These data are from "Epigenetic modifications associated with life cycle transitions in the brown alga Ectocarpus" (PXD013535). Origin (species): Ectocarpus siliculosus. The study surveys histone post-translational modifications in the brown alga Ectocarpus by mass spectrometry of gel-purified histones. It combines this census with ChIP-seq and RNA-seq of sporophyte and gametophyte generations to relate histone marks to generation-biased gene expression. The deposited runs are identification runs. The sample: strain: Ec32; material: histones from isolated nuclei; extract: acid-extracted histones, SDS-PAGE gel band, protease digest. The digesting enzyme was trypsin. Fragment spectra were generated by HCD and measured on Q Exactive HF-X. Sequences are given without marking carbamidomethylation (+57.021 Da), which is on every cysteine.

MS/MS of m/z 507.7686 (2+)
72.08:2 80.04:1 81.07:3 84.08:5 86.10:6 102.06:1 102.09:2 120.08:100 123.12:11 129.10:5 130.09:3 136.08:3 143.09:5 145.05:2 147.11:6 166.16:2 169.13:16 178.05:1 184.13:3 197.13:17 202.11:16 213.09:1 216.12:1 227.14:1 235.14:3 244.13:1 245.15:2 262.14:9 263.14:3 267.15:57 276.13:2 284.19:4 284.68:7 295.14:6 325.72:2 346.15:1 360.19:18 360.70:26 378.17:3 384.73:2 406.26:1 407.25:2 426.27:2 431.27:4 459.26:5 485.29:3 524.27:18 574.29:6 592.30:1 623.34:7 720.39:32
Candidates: {"FFPVYVDK": "99%"}
Modifications: none
Chemical formula: C52H71N9O12
Backbone bonds with an ion: 5 of 7
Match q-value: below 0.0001
Order not shown by the fragments: Y5-V6
Ions assigned: 72.08 imm. V, 84.08 imm. K-NH3, 120.08 imm. F, 129.10 y(1)-H2O, 130.09 y(1)-NH3, 136.08 imm. Y, 147.11 y(1), 169.13 int(PV-CO), 197.13 int(PV), 235.14 int(VY-CO), 244.13 y(2)-H2O, 262.14 y(2), 263.14 int(VY), 267.15 a(2), 295.14 b(2), 360.19 int(PVY), 360.70 y(6)(2+), 378.17 int(YVD), 459.26 int(PVYV), 524.27 y(4), 574.29 int(PVYVD), 623.34 y(5), 720.39 y(6)